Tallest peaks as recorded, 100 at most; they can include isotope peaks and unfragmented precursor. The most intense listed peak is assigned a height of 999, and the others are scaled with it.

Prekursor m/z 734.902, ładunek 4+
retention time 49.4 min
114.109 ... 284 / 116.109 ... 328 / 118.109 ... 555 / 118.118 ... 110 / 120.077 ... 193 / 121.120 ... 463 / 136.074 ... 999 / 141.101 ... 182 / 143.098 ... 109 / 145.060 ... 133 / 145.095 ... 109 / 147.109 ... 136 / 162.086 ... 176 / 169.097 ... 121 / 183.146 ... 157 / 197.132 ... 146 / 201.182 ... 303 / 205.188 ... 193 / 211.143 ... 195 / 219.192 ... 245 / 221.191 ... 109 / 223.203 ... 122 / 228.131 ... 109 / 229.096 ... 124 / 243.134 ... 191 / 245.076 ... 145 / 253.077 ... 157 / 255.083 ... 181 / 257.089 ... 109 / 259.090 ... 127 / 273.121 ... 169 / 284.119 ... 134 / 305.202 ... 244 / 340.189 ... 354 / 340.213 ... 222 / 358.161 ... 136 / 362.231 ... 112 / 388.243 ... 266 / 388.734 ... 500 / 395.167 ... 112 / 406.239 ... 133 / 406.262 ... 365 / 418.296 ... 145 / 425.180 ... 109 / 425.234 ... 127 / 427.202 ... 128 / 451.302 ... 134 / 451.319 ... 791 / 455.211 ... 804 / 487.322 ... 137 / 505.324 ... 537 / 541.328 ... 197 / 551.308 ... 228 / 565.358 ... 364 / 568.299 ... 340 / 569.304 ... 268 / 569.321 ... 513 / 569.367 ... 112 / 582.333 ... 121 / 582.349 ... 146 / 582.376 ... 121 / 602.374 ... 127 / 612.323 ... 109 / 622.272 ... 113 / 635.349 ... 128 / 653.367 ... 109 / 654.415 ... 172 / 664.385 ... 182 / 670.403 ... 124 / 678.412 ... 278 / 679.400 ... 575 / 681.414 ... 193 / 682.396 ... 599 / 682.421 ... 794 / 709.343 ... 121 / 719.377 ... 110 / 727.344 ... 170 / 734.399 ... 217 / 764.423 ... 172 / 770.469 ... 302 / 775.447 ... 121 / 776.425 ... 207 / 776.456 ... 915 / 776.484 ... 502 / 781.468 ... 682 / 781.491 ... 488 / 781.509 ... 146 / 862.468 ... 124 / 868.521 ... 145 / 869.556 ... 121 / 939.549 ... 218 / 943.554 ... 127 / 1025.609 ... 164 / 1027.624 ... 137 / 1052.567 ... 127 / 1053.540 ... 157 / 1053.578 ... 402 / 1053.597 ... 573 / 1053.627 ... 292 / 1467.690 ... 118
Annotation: 451.319 [y(1)+ +K[iTRAQ8plex]], 582.349 [y(2)+ +M], 679.400 [y(3)+ +P], 340.213 [y(3)++], 776.456 [y(4)+ +P], 388.734 [y(4)++], 406.262 [b(1)+ +[iTRAQ8plex]-T], 569.321 [b(2)+ +Y], 682.396 [b(3)+ +L], 781.468 [b(4)+ +V], 868.521 [b(5)+ +S], 1053.597 [b(7)+ +GQ], 551.308 [b(2)-H2O+], 664.385 [b(3)-H2O+], 541.328 [a(2)+], 654.415 [a(3)+], 358.161 [int. LED], 455.211 [int. PLED], 568.299 [int. PLEDI], 136.074 [imm(Y)], 114.109 [tag reporter], 116.109 [tag reporter], 118.109 [tag reporter], 118.118 [tag reporter], 121.120 [tag reporter]
Matches:
  [iTRAQ8plex]-TYLVSGQPLEDIITYYPPMK[iTRAQ8plex] [almost certain]
Modifications: an iTRAQ 8-plex tag on the N-terminus and an iTRAQ 8-plex tag on K20; Molecular formula: C123[13C]14H214N28[15N]2O38S; Theoretical neutral mass: 2935.5866 Da; Cleavages seen: 10 of 19; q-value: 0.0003; Protein match: Prostaglandin E synthase 2 (PTGES2, A0ABI7YMH3); Residues: 197-216; Precursor neutral mass: 2935.579 Da

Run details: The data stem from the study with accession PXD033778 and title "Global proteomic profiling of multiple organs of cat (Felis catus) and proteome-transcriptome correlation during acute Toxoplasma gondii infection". The sample comes from Felis catus. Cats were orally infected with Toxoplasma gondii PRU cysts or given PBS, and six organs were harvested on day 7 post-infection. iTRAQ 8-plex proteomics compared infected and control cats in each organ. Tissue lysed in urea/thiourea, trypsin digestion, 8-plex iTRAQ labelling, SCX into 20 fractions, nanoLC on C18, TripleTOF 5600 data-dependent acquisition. The sample: time: 7 days post-infection. The enzyme used for digestion was trypsin. The instrument used was TripleTOF 5600.